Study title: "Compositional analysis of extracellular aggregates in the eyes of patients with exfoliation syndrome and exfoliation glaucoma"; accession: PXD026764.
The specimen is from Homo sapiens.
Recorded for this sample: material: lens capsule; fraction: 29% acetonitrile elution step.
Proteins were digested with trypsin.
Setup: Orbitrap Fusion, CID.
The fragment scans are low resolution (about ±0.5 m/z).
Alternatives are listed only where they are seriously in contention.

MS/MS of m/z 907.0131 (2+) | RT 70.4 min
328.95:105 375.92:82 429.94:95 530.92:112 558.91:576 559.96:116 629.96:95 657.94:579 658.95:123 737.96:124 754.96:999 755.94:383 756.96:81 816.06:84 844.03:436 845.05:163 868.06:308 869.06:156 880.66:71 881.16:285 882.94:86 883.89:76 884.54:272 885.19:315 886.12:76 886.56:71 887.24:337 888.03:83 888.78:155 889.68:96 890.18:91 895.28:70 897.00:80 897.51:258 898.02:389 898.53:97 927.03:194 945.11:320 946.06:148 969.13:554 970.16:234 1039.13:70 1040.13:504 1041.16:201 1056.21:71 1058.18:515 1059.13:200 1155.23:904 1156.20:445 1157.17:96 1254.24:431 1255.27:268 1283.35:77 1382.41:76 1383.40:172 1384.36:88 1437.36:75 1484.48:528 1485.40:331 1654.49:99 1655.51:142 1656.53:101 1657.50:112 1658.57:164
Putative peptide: [TMT6plex]-VTEVWTLPQVAGQR
Assignment confidence: 99%
PTMs: a TMT 6/10/11-plex tag on the N-terminus
Monoisotopic mass: 1812.0097 Da
Share of listed intensity explained: 75%
Bond coverage: 10 of 13
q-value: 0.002
Source protein: Retinol-binding protein 3 (RBP3, P10745)
Organism: Homo sapiens
Stretches of unproven order: A11-R14
Fragment ions: 657.94 -> y6; 754.96 -> y7; 868.06 -> y8; 969.13 -> y9; 1155.23 -> y10; 1254.24 -> y11; 1383.40 -> y12; 1484.48 -> y13; 328.95 -> b1; 429.94 -> b2; 558.91 -> b3; 844.03 -> b5; 945.11 -> b6; 1058.18 -> b7; 1283.35 -> b9; 1382.41 -> b10; 737.96 -> y7-NH3; 927.03 -> b6-H2O; 1040.13 -> b7-H2O; 530.92 -> a3; 629.96 -> a4; 816.06 -> a5; 898.02 -> p-H2O^2; 559.96 -> b3 M+1; 658.95 -> y6 M+1; 755.94 -> y7 M+1; 845.05 -> b5 M+1; 869.06 -> y8 M+1; 946.06 -> b6 M+1; 970.16 -> y9 M+1; 1041.16 -> b7-H2O M+1; 1059.13 -> b7 M+1; 1156.20 -> y10 M+1; 1255.27 -> y11 M+1; 1384.36 -> y12 M+1; 1485.40 -> y13 M+1